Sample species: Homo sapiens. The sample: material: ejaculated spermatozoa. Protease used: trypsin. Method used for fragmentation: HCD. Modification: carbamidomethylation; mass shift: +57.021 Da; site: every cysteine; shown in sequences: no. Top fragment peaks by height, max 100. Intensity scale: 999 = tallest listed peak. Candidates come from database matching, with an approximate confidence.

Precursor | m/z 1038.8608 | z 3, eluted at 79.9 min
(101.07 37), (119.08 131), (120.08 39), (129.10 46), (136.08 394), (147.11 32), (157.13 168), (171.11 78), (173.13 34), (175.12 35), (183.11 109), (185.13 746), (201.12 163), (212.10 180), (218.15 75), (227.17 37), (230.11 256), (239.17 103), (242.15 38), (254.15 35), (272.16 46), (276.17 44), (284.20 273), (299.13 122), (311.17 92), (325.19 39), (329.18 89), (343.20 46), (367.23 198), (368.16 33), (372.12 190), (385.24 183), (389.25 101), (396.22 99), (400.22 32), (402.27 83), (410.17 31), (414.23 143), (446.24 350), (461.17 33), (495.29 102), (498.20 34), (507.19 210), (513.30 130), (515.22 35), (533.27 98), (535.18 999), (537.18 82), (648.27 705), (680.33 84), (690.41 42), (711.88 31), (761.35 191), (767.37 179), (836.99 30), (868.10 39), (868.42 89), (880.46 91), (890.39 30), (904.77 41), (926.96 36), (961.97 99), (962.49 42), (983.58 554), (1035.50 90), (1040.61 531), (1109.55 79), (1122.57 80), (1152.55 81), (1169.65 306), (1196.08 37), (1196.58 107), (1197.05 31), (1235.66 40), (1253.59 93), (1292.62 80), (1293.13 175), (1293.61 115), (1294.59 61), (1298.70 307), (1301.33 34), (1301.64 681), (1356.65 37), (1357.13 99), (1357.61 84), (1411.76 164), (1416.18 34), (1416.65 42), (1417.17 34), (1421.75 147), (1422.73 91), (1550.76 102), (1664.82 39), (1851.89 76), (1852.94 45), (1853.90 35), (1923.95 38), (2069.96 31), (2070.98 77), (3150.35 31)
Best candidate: LAVTQPNSSFFAGMLEGELNKLSFSPMAK
Confidence: 0.99
Close rivals: -
Formula: C140H220N34O42S2; Calculated mass: 3113.5566 Da; Error: +1.3 ppm; Bond coverage: 17 of 28; Protein: Fibronectin type III domain-containing protein 8 (FNDC8, Q8TC99); Location: 100-128; Species: Homo sapiens; Observed mass: 3113.561 Da; Residues whose order the peaks leave open: L1-A2, P6-N7, S9-F10, A12-E16, G17-E18, L19-K21, P26-M27
Labelled peaks: 101.07 = imm. Q; 120.08 = imm. F; 129.10 = y1-H2O; 147.11 = y1; 157.13 = a2; 185.13 = b2; 201.12 = y2-NH3; 218.15 = y2; 254.15 = int AVT-H2O; 272.16 = int AVT; 284.20 = b3; 299.13 = int PNS; 311.17 = int VTQ-H2O; 329.18 = int VTQ; 367.23 = b4-H2O; 385.24 = b4; 400.22 = int AVTQ; 446.24 = y4; 495.29 = b5-H2O; 513.30 = b5; 533.27 = y5; 680.33 = y6; 767.37 = y7; 880.46 = y8; 961.97 = y18^2+; 1035.50 = y19^2+; 1109.55 = b21-NH3^2+; 1152.55 = y21^2+; 1196.08 = y22^2+; 1235.66 = y11; 1292.62 = y24-H2O^2+; 1293.13 = y24-NH3^2+; 1301.64 = y24^2+; 1356.65 = y25-H2O^2+; 1357.13 = y25-NH3^2+; 1416.18 = y26^2+; 1421.75 = y13